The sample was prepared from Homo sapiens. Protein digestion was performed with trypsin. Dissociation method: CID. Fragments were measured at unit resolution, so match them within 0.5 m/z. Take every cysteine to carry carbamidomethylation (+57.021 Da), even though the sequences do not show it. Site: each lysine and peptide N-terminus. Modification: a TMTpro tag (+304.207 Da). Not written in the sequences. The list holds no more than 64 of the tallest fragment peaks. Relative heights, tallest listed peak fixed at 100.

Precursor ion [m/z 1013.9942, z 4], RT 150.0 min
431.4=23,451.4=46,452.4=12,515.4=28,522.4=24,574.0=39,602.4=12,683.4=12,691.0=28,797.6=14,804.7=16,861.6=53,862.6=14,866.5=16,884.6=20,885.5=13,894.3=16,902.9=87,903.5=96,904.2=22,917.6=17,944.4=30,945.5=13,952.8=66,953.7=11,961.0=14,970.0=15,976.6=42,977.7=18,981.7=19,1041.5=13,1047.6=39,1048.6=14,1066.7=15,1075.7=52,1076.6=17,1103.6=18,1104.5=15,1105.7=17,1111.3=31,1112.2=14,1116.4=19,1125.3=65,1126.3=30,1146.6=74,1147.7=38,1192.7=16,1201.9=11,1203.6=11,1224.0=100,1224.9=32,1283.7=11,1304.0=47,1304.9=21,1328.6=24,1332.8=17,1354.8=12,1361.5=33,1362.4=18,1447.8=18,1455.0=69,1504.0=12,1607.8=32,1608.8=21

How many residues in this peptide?
Residues: 31.

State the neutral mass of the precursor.
That works out to 4051.948 Da: (m/z − 1.00728) × 4.

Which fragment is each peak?
1224.0 y19^2+ | 1146.6 b8 | 952.8 y15^2+ | 1125.3 b17^2+ | 861.6 y5 | 1075.7 b16^2+ | 1304.0 y20^2+ | 451.4 y1 | 976.6 y6 | 1047.6 b7 | 574.0 b8^2+ | 1147.7 b8 isotope | 1361.5 y21^2+ | 1607.8 b12 | 1111.3 y17^2+ | 691.0 y10^2+ | 522.4 y2 | 431.4 y5^2+ | 1608.8 b12 isotope | 884.6 b6 | 1447.8 b11 | 977.7 y6 isotope | 1332.8 b10 | 1105.7 y7 | 1192.7 y8 | 866.5 b6-H2O | 1066.7 b16-H2O^2+ | 862.6 y5 isotope | 1048.6 b7 isotope | 885.5 b6 isotope | 683.4 b3 | 1504.0 y24^2+ | 1203.6 b9

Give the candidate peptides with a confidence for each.
FCAGGSYVGEDCPQWMVPITISTSEDPNQAK, almost certain

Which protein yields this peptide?
Puromycin-sensitive aminopeptidase (NPEPPS, P55786), residues 526 to 556.

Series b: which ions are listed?
b3, b6, b7, b8, b9, b10, b11, b12, b16 and b17.